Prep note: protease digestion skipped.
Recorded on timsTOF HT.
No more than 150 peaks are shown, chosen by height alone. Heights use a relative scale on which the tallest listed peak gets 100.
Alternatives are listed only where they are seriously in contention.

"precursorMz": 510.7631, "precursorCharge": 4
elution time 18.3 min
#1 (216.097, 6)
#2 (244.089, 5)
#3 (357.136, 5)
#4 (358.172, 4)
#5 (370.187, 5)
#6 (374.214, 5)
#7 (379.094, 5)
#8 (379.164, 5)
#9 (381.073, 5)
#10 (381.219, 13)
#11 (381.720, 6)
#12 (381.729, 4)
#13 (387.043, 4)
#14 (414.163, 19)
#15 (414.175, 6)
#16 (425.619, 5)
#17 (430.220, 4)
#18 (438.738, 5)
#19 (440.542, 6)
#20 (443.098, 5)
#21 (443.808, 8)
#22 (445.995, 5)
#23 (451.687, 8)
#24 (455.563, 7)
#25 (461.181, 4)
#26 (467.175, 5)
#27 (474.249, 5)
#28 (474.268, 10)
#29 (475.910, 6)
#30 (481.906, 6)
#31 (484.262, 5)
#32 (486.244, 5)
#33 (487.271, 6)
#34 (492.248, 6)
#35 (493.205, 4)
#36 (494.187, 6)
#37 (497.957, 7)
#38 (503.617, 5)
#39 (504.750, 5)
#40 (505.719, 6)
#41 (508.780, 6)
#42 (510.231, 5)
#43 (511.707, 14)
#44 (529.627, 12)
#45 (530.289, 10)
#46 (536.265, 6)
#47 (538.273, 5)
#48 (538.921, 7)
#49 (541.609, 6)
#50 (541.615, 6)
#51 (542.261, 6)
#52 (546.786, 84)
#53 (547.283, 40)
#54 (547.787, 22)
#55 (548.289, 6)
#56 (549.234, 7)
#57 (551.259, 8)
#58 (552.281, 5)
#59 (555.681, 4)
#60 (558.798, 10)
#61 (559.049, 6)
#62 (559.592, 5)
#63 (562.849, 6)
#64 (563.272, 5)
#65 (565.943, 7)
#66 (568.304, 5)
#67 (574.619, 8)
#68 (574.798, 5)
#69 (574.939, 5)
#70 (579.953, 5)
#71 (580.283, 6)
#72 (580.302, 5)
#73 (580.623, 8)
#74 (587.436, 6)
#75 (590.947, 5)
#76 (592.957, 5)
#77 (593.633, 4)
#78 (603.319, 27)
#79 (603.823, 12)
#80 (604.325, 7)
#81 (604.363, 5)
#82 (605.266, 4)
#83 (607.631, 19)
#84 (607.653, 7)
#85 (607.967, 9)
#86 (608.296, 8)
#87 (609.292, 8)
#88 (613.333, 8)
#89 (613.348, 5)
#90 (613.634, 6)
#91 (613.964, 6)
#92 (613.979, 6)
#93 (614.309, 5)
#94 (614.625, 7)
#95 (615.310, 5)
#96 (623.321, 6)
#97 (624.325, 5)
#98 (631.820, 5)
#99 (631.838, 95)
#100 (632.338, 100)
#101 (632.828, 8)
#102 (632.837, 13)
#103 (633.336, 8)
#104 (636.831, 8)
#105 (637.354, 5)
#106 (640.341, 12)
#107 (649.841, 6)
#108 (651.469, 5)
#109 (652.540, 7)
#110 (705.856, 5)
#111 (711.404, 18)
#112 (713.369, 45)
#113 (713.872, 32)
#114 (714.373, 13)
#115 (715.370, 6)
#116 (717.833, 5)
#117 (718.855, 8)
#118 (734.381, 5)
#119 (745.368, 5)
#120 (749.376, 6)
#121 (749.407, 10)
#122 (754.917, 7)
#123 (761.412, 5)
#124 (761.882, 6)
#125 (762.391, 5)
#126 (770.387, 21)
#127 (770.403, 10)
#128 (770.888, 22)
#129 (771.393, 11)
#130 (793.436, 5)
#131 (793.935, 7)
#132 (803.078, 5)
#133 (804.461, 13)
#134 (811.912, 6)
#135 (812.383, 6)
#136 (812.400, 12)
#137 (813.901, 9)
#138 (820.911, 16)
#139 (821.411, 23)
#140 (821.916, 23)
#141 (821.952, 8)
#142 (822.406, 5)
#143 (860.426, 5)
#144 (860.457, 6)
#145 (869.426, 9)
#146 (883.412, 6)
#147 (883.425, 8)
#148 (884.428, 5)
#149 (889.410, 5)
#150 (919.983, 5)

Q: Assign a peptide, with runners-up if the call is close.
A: AITNTNYGICLDSRRSKQ
Confidence: almost certain

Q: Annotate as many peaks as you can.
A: y6++ (381.219), y6++ isotope (381.720), y7-NH3++ (430.220), y7++ (438.738), y12+++ (475.910), internal SRRS (487.271), internal NTNY (493.205), y9-NH3++ (538.273), y9++ (546.786), y9++ isotope (547.283), y9++ 2nd isotope (547.787), y9++ 3rd isotope (548.289), y10++ (603.319), y10++ isotope (603.823), y10++ 2nd isotope (604.325), b6+ (615.310), y11-NH3++ (623.321), y11++ (631.838), y11++ isotope (632.338), y11++ 2nd isotope (632.837), y11++ 3rd isotope (633.336), y12++ (713.369), y12++ isotope (713.872), y12++ 2nd isotope (714.373), b14++ (761.882), b14++ isotope (762.391), y13++ (770.387), y13++ isotope (770.888), y13++ 2nd isotope (771.393), y14-H2O++ (811.912), y14-NH3++ (812.400), y14++ (820.911), y14++ isotope (821.411), y14++ 2nd isotope (821.916), y15-NH3++ (869.426), b16++ (883.425)